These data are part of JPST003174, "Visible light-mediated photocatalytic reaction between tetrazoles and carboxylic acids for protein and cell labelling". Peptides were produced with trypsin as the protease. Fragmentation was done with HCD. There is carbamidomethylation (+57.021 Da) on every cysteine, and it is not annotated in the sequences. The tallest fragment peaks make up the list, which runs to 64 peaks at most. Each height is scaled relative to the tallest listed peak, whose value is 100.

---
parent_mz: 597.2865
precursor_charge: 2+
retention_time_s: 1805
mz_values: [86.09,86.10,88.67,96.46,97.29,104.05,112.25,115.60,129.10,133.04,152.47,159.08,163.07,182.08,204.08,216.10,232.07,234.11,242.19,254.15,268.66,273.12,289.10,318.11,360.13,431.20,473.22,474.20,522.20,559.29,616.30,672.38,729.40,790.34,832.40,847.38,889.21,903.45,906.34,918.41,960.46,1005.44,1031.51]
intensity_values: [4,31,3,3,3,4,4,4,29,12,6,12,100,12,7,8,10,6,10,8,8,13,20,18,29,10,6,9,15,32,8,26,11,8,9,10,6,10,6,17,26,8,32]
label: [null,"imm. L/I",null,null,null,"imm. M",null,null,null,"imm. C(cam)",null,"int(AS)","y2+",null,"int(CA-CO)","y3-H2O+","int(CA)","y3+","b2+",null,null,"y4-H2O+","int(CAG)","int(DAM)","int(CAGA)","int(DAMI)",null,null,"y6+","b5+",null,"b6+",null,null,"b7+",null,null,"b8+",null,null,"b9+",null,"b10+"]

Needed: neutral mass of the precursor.
Result 1192.558 Da; calc: (m/z − 1.00728) × 2.

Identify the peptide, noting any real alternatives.
- IKDAMICAGASG (confident)

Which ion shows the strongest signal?
m/z 163.07 = y2+; the last 2 residues (SG), charge 1+.

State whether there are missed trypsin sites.
Yes, 1; the enzyme did not cut after K2.